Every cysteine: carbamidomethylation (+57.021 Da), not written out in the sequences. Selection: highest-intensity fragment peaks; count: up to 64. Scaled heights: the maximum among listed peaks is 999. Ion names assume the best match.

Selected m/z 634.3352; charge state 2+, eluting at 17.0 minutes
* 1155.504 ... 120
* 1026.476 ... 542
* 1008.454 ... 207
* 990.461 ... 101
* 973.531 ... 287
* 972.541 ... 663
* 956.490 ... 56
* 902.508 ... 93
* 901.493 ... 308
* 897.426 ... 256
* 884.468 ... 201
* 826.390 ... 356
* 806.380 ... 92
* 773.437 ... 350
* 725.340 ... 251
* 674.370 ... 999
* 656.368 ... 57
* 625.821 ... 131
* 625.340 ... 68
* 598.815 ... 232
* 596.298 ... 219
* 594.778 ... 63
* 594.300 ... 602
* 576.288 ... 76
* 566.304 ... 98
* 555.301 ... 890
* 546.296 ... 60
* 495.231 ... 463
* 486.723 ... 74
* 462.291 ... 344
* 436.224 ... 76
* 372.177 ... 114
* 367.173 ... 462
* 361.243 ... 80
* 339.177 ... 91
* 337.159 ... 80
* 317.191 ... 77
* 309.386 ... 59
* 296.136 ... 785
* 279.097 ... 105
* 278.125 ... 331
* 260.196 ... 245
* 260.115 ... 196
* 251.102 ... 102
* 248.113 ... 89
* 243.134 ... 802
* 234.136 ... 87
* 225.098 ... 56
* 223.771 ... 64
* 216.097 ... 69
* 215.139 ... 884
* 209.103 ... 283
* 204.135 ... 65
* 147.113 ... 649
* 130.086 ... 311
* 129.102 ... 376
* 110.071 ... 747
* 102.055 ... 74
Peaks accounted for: 110.071 Imm-H | 129.102 y1-H2O | 130.086 y1-NH3 | 147.113 y1 | 209.103 int HA | 215.139 int TL | 225.098 int SH | 260.196 y2 | 278.125 b3-H2O | 296.136 b3 | 337.159 int HAQ | 339.177 a4 | 361.243 y3 | 367.173 b4 | 462.291 y4 | 495.231 b5 | 546.296 y10-H2O 2+ | 555.301 y10 2+ | 566.304 a6 | 576.288 b6-H2O | 594.300 b6 | 598.815 y11 2+ | 625.821 precursor-NH3 2+ | 656.368 y6-H2O | 674.370 y6 | 773.437 y7 | 806.380 b8 | 884.468 y8-NH3 | 901.493 y8 | 972.541 y9 | 990.461 b10-H2O
Match: ASHAQVPDTTLK
Probability: 0.99
Also possible: none in contention
Formula: C54H90N16O19 | Calculated monoisotopic mass: 1266.6568 Da | Share of listed intensity explained: 71% | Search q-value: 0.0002 | Protein: non-specific serine/threonine protein kinase (PSYICH_LOCUS4557, A0A9P0CR31) | Position in protein: 6761-6772 | Taxon: Psylliodes chrysocephalus | Observed mass: 1266.656 Da | Order taken from the database: P7-D8

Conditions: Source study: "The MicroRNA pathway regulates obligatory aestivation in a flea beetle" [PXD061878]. Sample: Psylliodes chrysocephalus. The sample: material: whole body, adult females (pool of 4). The digesting enzyme was trypsin. Mass spectrometer Q Exactive, fragmentation HCD.